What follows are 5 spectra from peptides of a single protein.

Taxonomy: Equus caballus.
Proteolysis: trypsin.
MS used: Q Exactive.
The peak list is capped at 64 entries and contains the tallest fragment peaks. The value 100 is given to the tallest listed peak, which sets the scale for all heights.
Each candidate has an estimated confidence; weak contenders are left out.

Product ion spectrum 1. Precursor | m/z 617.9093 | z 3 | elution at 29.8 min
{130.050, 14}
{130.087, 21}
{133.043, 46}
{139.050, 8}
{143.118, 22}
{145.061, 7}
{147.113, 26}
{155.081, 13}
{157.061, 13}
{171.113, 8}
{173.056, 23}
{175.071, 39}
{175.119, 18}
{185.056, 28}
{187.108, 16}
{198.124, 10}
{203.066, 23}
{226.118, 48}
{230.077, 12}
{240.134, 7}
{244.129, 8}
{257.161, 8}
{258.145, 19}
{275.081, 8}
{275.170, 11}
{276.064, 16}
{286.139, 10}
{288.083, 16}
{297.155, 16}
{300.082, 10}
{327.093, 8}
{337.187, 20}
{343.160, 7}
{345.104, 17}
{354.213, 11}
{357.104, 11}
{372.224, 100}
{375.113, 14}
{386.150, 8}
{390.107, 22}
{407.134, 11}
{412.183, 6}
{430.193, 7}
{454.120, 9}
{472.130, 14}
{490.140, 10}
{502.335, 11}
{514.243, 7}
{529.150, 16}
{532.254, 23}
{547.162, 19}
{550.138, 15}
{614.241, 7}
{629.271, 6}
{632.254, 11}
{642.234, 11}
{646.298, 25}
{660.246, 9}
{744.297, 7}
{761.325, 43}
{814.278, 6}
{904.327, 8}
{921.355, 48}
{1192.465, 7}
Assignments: 147.113: y(1) | 275.170: y(2) | 372.224: y(3) | 532.254: y(4) | 646.298: y(5) | 761.325: y(6) | 921.355: y(7) | 1192.465: y(10) | 203.066: b(2) | 375.113: b(4) | 490.140: b(5) | 547.162: b(6) | 660.246: b(7) | 130.087: y(1)-NH3 | 257.161: y(2)-H2O | 258.145: y(2)-NH3 | 354.213: y(3)-H2O | 514.243: y(4)-H2O | 629.271: y(5)-NH3 | 744.297: y(6)-NH3 | 904.327: y(7)-NH3 | 185.056: b(2)-H2O | 300.082: b(3)-H2O | 357.104: b(4)-H2O | 472.130: b(5)-H2O | 529.150: b(6)-H2O | 642.234: b(7)-H2O | 814.278: b(9)-H2O | 175.071: a(2) | 632.254: a(7) | 143.118: internal GI-CO | 145.061: internal DG-CO | 171.113: internal GI | 173.056: internal DG | 198.124: internal PQ-CO | 226.118: internal PQ | 230.077: internal DN | 275.081: internal NC[Carbamidomethyl] | 276.064: internal C[Carbamidomethyl]D | 286.139: internal DGI | 288.083: internal DGD | 343.160: internal GDGI | 345.104: internal DGDG | 386.150: internal C[Carbamidomethyl]PQ | 390.107: internal C[Carbamidomethyl]DN | 550.138: internal C[Carbamidomethyl]DNC[Carbamidomethyl] | 133.043: immonium C(cam)
Best candidate: DSDGDGIGDVC[Carbamidomethyl]DNC[Carbamidomethyl]PQK
Reliability: 99%

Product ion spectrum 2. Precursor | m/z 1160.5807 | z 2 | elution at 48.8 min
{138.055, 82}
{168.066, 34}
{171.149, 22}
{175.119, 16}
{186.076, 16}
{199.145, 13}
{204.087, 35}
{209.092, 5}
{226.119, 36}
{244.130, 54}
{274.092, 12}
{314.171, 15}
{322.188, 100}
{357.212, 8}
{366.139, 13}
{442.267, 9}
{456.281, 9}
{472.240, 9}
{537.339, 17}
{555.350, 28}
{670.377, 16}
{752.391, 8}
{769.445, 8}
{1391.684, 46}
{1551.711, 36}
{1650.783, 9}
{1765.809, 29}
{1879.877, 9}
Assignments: 175.119: y(1) | 322.188: y(2) | 752.391: y(6) | 1391.684: y(12) | 1551.711: y(13) | 1650.783: y(14) | 1765.809: y(15) | 199.145: b(2) | 314.171: b(3) | 442.267: b(4) | 555.350: b(5) | 670.377: b(6) | 769.445: b(7) | 537.339: b(5)-H2O | 171.149: a(2) | 244.130: internal DK | 357.212: internal DKI | 456.281: internal VDKI | 472.240: internal DKID
Best candidate: VVDKIDVC[Carbamidomethyl]PENAEVTLTDFR
Reliability: 99%

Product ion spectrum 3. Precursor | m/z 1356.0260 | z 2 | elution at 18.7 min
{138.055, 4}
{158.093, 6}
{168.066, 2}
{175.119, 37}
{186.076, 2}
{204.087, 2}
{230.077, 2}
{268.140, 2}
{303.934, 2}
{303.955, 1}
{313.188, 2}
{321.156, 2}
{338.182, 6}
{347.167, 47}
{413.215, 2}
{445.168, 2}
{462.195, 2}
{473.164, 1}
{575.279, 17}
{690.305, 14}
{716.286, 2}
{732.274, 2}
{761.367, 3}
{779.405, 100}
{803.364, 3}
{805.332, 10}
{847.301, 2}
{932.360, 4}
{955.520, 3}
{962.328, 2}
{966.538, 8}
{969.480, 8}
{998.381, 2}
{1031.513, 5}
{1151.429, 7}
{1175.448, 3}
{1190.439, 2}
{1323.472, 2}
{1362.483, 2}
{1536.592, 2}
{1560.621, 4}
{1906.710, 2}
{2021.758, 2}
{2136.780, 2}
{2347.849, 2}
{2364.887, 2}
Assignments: 175.119: y(1) | 347.167: y(3) | 462.195: y(4) | 575.279: y(5) | 690.305: y(6) | 805.332: y(7) | 1151.429: y(10) | 1323.472: y(12) | 1536.592: y(14) | 998.381: y(18)++ | 230.077: b(2) | 473.164: b(4) | 716.286: b(6) | 932.360: b(8) | 1175.448: b(10) | 1560.621: b(14) | 1906.710: b(17) | 2136.780: b(19) | 2364.887: b(21) | 158.093: y(1)-NH3 | 445.168: y(4)-NH3 | 2347.849: b(21)-NH3
Best candidate: NDDQKDTDQDGRGDAC[Carbamidomethyl]DDDIDGDR
Reliability: 99%

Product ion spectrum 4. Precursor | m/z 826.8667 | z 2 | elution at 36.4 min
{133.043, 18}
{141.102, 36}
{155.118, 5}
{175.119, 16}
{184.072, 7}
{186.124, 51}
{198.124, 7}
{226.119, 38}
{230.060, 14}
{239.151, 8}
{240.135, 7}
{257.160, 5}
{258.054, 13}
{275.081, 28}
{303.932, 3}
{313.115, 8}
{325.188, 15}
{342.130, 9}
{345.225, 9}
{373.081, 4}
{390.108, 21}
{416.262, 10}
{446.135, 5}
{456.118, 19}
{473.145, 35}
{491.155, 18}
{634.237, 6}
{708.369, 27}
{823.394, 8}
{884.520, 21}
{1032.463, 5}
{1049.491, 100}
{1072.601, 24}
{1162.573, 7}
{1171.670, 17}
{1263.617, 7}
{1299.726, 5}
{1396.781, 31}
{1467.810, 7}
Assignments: 175.119: y(1) | 416.262: y(3) | 708.369: y(5) | 823.394: y(6) | 1049.491: y(8) | 1162.573: y(9) | 1263.617: y(10) | 275.081: b(2) | 390.108: b(3) | 491.155: b(4) | 1032.463: y(8)-NH3 | 258.054: b(2)-NH3 | 373.081: b(3)-NH3 | 473.145: b(4)-H2O | 133.043: a(1) | 342.130: internal PED | 634.237: internal PEDYE
Best candidate: C[Carbamidomethyl]NDTIPEDYEIQR
Reliability: 99%

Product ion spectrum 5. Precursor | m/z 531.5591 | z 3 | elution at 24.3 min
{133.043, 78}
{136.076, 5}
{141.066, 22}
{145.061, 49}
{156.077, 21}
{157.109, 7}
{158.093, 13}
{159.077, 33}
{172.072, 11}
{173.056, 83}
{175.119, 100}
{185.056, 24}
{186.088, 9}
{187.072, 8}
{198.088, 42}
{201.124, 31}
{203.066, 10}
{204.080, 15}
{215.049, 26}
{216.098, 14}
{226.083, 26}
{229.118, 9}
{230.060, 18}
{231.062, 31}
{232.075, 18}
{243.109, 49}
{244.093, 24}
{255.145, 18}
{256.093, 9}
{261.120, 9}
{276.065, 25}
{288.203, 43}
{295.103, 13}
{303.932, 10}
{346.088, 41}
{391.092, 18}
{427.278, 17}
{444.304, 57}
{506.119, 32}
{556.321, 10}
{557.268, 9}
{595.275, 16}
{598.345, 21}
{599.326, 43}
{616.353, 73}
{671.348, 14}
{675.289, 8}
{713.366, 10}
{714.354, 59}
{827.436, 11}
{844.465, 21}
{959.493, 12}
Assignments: 175.119: y(1) | 288.203: y(2) | 444.304: y(3) | 616.353: y(5) | 844.465: y(7) | 959.493: y(8) | 595.275: y(10)++ | 675.289: y(11)++ | 173.056: b(2) | 244.093: b(3) | 157.109: y(1)-H2O | 158.093: y(1)-NH3 | 427.278: y(3)-NH3 | 598.345: y(5)-H2O | 599.326: y(5)-NH3 | 713.366: y(6)-H2O | 714.354: y(6)-NH3 | 827.436: y(7)-NH3 | 226.083: b(3)-H2O | 145.061: a(2) | 216.098: a(3) | 159.077: internal DA-CO | 187.072: internal DA | 201.124: internal DI-CO | 203.066: internal DD-CO | 204.080: internal AC[Carbamidomethyl]-CO | 229.118: internal DI | 231.062: internal DD | 232.075: internal AC[Carbamidomethyl] | 276.065: internal C[Carbamidomethyl]D | 346.088: internal DDD | 391.092: internal C[Carbamidomethyl]DD | 506.119: internal C[Carbamidomethyl]DDD | 133.043: immonium C(cam)
Best candidate: GDAC[Carbamidomethyl]DDDIDGDRIR
Reliability: 99%

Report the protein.
Cartilage oligomeric matrix protein (COMP, F6U3D3).

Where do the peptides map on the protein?
NDDQKDTDQDGRGDACDDDIDGDR (360-383), GDACDDDIDGDRIR (372-385), DSDGDGIGDVCDNCPQK (401-417), VVDKIDVCPENAEVTLTDFR (517-536), CNDTIPEDYEIQR (745-757).

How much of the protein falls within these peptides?
10% of the protein: 76 of 761 residues.